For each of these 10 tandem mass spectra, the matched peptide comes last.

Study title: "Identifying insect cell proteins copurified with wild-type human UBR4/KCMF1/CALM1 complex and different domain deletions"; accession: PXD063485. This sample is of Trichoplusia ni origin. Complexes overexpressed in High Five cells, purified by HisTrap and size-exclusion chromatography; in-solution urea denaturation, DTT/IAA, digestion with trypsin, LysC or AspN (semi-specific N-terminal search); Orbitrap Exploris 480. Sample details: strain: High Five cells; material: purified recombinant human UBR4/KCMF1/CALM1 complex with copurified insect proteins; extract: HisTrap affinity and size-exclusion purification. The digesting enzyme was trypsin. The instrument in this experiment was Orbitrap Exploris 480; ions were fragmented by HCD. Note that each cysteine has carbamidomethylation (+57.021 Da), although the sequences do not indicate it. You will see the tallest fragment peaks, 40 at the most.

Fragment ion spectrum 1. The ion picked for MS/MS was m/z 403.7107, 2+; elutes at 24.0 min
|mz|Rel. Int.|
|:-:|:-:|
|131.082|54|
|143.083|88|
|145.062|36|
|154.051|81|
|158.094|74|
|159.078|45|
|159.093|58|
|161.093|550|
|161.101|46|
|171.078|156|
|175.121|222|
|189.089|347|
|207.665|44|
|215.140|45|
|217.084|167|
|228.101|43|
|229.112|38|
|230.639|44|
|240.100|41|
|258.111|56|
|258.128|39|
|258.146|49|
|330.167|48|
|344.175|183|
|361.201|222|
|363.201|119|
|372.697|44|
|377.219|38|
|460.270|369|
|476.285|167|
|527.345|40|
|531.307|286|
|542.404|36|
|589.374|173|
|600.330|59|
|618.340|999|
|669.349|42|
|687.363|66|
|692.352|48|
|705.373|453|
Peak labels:
175.121 y1 +R
361.201 y2 +W
460.270 y3 +V
531.307 y4 +A
618.340 y5 +S
705.373 y6 +S
189.089 b2 +TS
158.094 y1-NH3
344.175 y2-NH3
600.330 y5-H2O
687.363 y6-H2O
171.078 b2-H2O
258.111 b3-H2O
161.093 a2
131.082 internal SA-CO
159.078 internal SA
258.146 internal SAV
159.093 imm. W
Leading candidate: TSSAVWR - confident

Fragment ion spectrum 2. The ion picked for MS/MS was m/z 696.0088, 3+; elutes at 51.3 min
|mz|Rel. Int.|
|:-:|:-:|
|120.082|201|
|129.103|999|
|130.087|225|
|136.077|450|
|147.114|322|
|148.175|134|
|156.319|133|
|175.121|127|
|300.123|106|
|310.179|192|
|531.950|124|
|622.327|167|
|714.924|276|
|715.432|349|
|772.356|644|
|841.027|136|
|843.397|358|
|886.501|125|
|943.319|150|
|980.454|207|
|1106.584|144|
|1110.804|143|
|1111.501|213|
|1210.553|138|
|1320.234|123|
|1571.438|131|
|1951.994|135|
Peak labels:
147.114 y1 +K
310.179 y2 +Y
772.356 y6
843.397 y7 +A
980.454 y8 +H
1111.501 y9 +M
1210.553 y10 +V
1106.584 b9
622.327 b10++ +H
129.103 y1-H2O
130.087 y1-NH3
300.123 internal PSD
120.082 imm. F
136.077 imm. Y
Leading candidate: KLEVMQFVMHAPSDYYK - probable

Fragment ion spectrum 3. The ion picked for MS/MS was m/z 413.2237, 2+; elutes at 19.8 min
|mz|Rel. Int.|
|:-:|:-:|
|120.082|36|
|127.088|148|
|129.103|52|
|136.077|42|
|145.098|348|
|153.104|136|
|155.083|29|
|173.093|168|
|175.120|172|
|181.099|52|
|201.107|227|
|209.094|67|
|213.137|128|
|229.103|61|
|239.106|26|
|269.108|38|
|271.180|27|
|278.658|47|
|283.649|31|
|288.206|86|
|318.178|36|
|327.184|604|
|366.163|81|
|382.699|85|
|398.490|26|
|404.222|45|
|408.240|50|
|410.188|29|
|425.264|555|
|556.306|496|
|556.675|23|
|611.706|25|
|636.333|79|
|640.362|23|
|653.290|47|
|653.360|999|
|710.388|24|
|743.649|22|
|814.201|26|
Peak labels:
175.120 y1 +R
288.206 y2 +I
425.264 y3 +H
556.306 y4 +M
278.658 y4++
653.360 y5 +P
327.184 y5++
173.093 b2 +AT
271.180 y2-NH3
408.240 y3-NH3
636.333 y5-NH3
155.083 b2-H2O
145.098 a2
404.222 precursor-H2O++
201.107 internal PM-CO
229.103 internal PM
269.108 internal MH
366.163 internal PMH
Leading candidate: ATPMHIR - confident

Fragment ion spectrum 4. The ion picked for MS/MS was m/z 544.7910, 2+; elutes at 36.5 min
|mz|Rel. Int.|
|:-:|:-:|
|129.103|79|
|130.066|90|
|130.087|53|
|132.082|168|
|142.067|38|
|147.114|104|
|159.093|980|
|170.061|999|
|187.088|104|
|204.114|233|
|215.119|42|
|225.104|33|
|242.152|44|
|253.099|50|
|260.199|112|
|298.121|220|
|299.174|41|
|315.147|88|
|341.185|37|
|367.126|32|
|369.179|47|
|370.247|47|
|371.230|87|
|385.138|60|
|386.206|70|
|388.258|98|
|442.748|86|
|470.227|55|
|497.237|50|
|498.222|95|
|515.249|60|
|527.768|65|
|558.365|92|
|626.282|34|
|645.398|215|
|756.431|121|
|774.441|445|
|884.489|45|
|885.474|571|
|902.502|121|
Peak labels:
147.114 y1 +K
260.199 y2 +L
388.258 y3 +Q
558.365 y5 +GL
645.398 y6 +S
774.441 y7 +E
902.502 y8 +Q
315.147 b2 +WQ
129.103 y1-H2O
130.087 y1-NH3
370.247 y3-H2O
371.230 y3-NH3
756.431 y7-H2O
884.489 y8-H2O
885.474 y8-NH3
442.748 y8-H2O++
298.121 b2-NH3
242.152 internal LQ
299.174 internal GLQ
386.206 internal SGLQ
159.093 imm. W
Leading candidate: WQESGLQLK - confident

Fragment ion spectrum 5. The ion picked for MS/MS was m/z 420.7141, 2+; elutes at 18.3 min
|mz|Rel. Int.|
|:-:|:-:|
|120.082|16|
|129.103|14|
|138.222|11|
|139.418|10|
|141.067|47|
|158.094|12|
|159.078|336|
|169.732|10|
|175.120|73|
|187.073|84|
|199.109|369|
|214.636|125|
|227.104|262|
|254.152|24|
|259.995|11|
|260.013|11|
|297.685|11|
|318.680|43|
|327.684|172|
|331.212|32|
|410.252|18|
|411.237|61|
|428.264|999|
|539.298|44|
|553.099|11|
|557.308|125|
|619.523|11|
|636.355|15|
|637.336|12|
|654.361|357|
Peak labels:
175.120 y1 +R
331.212 y3 +GV
428.264 y4 +P
214.636 y4++
557.308 y5 +E
654.361 y6 +P
327.684 y6++
187.073 b2 +DA
158.094 y1-NH3
410.252 y4-H2O
411.237 y4-NH3
539.298 y5-H2O
636.355 y6-H2O
637.336 y6-NH3
318.680 y6-H2O++
159.078 a2
199.109 internal PE-CO
227.104 internal PE
254.152 internal PGV
Leading candidate: DAPEPGVR - confident

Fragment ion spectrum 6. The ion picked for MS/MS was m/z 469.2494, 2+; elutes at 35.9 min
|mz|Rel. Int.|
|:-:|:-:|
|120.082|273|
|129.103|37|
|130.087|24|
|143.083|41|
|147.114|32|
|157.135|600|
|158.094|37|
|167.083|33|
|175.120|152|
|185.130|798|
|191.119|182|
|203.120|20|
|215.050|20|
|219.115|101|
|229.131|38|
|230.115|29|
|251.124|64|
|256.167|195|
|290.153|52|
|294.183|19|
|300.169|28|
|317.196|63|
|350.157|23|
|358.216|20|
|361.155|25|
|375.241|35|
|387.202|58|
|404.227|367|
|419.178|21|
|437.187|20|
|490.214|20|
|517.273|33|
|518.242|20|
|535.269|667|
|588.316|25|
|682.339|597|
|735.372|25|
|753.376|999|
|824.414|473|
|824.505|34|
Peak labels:
175.120 y1 +R
317.196 y3 +AA
404.227 y4 +S
535.269 y5 +M
682.339 y6 +F
753.376 y7 +A
824.414 y8 +A
185.130 b2 +LA
256.167 b3 +A
158.094 y1-NH3
229.131 y2-NH3
300.169 y3-NH3
387.202 y4-NH3
518.242 y5-NH3
735.372 y7-H2O
157.135 a2
143.083 internal AA
191.119 internal AF-CO
219.115 internal AF
230.115 internal SAA
290.153 internal AAF
350.157 internal AFM
361.155 internal MSAA
437.187 internal AFMS
120.082 imm. F
Leading candidate: LAAFMSAAR - confident

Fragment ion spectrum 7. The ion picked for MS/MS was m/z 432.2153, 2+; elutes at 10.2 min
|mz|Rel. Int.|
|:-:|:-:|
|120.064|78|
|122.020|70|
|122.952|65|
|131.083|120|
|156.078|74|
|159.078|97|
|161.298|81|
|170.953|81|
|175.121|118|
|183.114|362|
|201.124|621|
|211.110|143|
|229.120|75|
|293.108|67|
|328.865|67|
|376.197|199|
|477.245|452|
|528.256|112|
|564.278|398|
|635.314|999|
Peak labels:
175.121 y1 +R
376.197 y3 +SN
477.245 y4 +T
564.278 y5 +S
635.314 y6 +A
229.120 b2 +EV
211.110 b2-H2O
201.124 a2
131.083 internal AS-CO
159.078 internal AS
Leading candidate: EVASTSNR - confident

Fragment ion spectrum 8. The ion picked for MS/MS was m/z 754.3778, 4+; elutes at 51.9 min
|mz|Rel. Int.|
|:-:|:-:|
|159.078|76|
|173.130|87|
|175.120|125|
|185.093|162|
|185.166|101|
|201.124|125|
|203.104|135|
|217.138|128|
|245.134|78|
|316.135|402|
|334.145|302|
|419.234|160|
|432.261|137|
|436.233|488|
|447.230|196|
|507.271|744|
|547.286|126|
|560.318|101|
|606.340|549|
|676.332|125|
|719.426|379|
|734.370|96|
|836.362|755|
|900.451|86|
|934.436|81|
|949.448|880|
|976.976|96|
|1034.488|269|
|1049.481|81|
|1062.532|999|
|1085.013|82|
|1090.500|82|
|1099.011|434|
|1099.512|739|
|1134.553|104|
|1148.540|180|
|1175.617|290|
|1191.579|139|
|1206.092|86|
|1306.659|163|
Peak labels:
175.120 y1 +R
436.233 y4 +GFG
507.271 y5 +A
606.340 y6 +V
719.426 y7 +L
201.124 b2 +VT
419.234 b4 +AF
734.370 b13++
976.976 b17++
1034.488 b18++ +D
1099.011 b19++ +E
1148.540 b20++ +V
1191.579 y21-H2O++
1090.500 b19-NH3++
173.130 a2
1099.512 b19++ 13C
Leading candidate: VTAFVPRDGCLNHIEENDEVLVAGFGR - probable

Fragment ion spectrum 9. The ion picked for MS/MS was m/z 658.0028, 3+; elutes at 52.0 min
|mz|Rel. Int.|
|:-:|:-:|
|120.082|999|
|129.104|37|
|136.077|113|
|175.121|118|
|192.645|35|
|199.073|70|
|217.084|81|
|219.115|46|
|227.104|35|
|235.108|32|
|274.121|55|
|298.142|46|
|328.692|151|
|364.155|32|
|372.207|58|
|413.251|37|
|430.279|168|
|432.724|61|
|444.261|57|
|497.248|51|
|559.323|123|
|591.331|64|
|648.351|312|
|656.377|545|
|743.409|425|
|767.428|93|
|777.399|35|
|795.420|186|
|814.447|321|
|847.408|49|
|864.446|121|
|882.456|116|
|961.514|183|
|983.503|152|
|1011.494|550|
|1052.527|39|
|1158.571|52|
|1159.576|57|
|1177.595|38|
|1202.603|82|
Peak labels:
175.121 y1 +R
430.279 y4 +AAL
559.323 y5 +E
656.377 y6 +P
328.692 y6++
743.409 y7 +S
372.207 y7++
814.447 y8 +A
961.514 y9 +F
1177.595 y11 +SE
444.261 b4
591.331 b5 +F
648.351 b6 +G
795.420 b7 +F
882.456 b8 +S
1011.494 b9 +E
1158.571 b10 +F
413.251 y4-NH3
1159.576 y11-H2O
864.446 b8-H2O
432.724 b8-H2O++
497.248 b9-H2O++
767.428 a7
983.503 a9
199.073 internal SE-H2O
217.084 internal SE
219.115 internal FA
227.104 internal PE
235.108 internal FS
298.142 internal PEA
364.155 internal FSE
120.082 imm. F
Leading candidate: RVSTFGFSEFASPEAALR - confident

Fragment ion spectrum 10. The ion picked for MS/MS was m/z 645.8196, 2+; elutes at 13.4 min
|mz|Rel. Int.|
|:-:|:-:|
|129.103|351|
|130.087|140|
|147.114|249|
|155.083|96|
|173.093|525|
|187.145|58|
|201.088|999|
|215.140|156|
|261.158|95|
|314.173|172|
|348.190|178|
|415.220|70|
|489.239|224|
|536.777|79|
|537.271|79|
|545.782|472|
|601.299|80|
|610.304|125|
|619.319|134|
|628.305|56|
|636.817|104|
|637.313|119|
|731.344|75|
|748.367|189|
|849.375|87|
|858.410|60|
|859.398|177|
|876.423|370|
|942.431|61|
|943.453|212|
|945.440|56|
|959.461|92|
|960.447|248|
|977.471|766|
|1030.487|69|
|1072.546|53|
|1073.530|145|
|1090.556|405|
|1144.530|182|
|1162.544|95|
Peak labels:
147.114 y1 +K
261.158 y2 +N
348.190 y3 +S
619.319 y5 +RD
748.367 y6 +E
876.423 y7 +Q
977.471 y8 +T
489.239 y8++
1090.556 y9 +L
545.782 y9++
610.304 y10++ +E
201.088 b2 +AE
314.173 b3 +L
415.220 b4 +T
943.453 b8
1030.487 b9 +S
1144.530 b10 +N
129.103 y1-H2O
130.087 y1-NH3
858.410 y7-H2O
859.398 y7-NH3
959.461 y8-H2O
960.447 y8-NH3
1072.546 y9-H2O
1073.530 y9-NH3
536.777 y9-H2O++
537.271 y9-NH3++
173.093 a2
636.817 precursor-H2O++
637.313 precursor-NH3++
187.145 internal LT-CO
215.140 internal LT
Leading candidate: AELTQERDSNK - confident